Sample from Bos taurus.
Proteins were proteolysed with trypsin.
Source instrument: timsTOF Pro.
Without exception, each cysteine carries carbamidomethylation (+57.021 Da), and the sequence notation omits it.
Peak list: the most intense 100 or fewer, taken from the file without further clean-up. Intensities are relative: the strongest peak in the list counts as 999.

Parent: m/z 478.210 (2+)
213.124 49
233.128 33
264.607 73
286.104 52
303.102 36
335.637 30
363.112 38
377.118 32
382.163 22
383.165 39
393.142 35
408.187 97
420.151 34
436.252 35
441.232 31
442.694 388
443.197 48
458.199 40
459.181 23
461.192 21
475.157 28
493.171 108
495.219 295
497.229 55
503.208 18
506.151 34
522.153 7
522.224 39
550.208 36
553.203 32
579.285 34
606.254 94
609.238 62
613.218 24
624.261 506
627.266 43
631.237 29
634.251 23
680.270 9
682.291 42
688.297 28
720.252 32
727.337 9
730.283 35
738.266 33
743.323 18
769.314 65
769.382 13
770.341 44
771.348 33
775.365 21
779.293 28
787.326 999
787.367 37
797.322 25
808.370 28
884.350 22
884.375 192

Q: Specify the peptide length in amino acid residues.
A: 8 residues in total.

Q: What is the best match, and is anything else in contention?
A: APYESCTK
Estimated confidence: almost certain
Runners-up: none

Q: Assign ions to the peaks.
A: y6 = 787.326; y5 = 624.261; y7²⁺ = 442.694; y4 = 495.219; y7 = 884.375; y3 = 408.187; y5-H2O = 606.254; y6-H2O = 769.314; y7²⁺ iso1 = 443.197; int(PYESCT) = 738.266

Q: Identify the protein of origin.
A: Zona pellucida sperm-binding protein 2 (ZP2, Q9BH10), residues 97 to 104.

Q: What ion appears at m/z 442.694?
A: m/z: 442.694 | Ion: y7²⁺ | Description: the last 7 residues (PYESCTK), charge 2+

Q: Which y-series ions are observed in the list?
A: y3, y4, y5, y6 and y7.